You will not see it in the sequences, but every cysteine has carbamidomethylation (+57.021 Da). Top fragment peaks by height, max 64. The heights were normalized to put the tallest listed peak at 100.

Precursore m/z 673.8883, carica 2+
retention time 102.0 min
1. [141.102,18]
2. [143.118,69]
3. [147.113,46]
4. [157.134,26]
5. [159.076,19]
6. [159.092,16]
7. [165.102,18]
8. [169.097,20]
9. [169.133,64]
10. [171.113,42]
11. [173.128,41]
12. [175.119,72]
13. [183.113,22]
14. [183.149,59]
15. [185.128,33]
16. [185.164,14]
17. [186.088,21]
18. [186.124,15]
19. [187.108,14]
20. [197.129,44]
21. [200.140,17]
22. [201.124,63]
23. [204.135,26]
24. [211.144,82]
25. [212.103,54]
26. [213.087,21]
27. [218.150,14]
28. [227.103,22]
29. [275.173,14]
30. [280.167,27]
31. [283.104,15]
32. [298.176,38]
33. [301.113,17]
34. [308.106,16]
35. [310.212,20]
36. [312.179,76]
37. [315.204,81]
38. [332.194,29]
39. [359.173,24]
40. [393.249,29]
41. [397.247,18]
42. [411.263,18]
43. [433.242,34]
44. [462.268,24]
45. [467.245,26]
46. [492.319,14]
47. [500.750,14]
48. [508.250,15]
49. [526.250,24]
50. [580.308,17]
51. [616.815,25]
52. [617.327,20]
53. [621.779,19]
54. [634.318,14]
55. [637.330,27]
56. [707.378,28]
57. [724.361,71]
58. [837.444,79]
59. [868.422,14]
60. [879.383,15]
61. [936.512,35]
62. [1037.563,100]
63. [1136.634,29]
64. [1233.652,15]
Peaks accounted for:
147.113 y1 +K
204.135 y2 +G
275.173 y3 +A
332.194 y4 +G
433.242 y5 +T
580.308 y6 +F
637.330 y7 +G
724.361 y8 +S
837.444 y9 +L
936.512 y10 +V
1037.563 y11 +T
1136.634 y12 +V
211.144 b2 +LP
310.212 b3 +V
411.263 b4 +T
186.124 y2-H2O
187.108 y2-NH3
393.249 b4-H2O
492.319 b5-H2O
183.149 a2
186.088 internal GAG
280.167 internal PVT-H2O
298.176 internal PVT
397.247 internal PVTV
Suggested sequence: LPVTVLSGFTGAGK (prob. 99%)
Modifications: none
Molecular formula: C62H103N15O18
From protein: Cobalamin (Vitamin B12) synthesis (cobW, Q1LS65)
Protein positions: 5-18
Neutral mass: 1345.762 Da
Residues whose order the peaks leave open: L1-P2

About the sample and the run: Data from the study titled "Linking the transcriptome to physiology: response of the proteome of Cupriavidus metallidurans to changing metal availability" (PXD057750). The material is from Cupriavidus metallidurans CH34. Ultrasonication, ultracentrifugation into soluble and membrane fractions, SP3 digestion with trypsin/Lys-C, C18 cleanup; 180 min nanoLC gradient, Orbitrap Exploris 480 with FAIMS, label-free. Experimental condition: medium: Tris-buffered mineral salt medium with sodium gluconate. The protease used was trypsin. Acquisition details: instrument Orbitrap Exploris 480, fragmentation HCD.